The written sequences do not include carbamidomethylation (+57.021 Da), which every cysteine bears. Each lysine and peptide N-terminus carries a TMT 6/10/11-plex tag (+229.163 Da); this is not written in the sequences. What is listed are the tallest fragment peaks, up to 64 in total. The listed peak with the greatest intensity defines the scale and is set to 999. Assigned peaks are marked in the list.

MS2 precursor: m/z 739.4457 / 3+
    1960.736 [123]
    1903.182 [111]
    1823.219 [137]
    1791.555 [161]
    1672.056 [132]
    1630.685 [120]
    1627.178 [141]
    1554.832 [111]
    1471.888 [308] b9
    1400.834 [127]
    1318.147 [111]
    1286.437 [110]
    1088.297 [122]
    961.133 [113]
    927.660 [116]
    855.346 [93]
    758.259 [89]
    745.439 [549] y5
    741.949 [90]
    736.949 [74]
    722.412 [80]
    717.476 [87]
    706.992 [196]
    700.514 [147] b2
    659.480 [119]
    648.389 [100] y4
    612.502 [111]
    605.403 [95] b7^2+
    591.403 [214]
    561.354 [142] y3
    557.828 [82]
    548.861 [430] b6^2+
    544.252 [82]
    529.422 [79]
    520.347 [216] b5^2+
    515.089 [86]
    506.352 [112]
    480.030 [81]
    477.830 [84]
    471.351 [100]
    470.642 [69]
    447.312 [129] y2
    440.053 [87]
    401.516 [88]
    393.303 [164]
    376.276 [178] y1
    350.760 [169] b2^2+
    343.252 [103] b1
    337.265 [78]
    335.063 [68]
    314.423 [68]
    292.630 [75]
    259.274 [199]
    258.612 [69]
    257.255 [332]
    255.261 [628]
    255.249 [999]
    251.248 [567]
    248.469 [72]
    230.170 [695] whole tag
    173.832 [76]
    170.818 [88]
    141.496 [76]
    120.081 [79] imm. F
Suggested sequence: LKIPEGLFDPSNAK (0.99)
Modified residues: only the fixed ones | Molecular formula: C94[13C]12H173N20[15N]3O27 | Calculated monoisotopic mass: 2215.3185 Da | Precursor mass error: -1.5 ppm | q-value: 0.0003 | Taxon: Cyprinodon variegatus | Neutral mass: 2215.315 Da

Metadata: Organism: Cyprinodon variegatus. Sample conditions: run type: fraction series; material: liver; sex: male; TMT mix: 5 ethinyl estradiol 100 ng/L pools and 5 solvent control (DMSO) pools; time: 7 days exposure. Proteins were digested with trypsin. The measurements were made on LTQ Orbitrap Elite.